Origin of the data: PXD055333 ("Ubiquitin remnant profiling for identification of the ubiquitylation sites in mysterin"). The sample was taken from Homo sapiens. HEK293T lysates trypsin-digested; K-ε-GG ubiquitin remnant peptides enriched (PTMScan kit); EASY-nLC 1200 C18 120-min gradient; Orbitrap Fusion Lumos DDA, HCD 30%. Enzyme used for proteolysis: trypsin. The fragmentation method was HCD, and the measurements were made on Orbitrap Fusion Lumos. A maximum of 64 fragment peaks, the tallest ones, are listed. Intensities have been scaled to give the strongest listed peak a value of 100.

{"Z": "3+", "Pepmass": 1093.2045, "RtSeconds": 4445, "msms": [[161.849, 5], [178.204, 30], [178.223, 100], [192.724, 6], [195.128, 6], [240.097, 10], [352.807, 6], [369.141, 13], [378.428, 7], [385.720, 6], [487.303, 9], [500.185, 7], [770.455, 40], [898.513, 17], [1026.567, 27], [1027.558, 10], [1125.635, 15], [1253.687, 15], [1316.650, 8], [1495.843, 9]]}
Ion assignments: y4 at 487.303; y7 +PSV at 770.455; y8 +Q at 898.513; y9 +Q at 1026.567; y10 +V at 1125.635; y11 +Q at 1253.687; y12 +K(gg) at 1495.843; b2-H2O at 240.097; b3-H2O at 369.141; b4-H2O at 500.185
Matches:
1. EQEMQEC(cam)TTQIQYLK(gg)QVQQPSVAQLR - fairly confident
Precursor mass error: +1.5 ppm
Intensity explained: 47%
Bonds covered: 7 of 25
From protein: Pre-mRNA-splicing regulator WTAP (WTAP, Q15007)
Protein positions: 84-109
Taxon: Homo sapiens
Observed mass: 3276.592 Da